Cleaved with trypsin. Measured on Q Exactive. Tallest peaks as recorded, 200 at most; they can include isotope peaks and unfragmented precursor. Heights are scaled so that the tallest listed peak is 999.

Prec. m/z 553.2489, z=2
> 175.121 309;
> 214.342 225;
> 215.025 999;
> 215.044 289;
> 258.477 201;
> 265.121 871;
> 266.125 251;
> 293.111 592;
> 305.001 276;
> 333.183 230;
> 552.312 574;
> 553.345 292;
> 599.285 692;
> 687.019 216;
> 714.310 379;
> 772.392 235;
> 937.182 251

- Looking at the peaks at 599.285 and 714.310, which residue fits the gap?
  The match is aspartate (D): gap 115.025, residue mass 115.027.

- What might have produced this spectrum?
  YEVDHETGR - 99%

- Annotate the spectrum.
  293.111 is b2+, 333.183 is y3+, 599.285 is y5+, 714.310 is y6+

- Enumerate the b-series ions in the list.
  b2.

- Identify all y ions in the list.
  y3, y5 and y6.

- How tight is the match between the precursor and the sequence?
  Since the calculated m/z is 553.2491, the error works out to -0.3 ppm.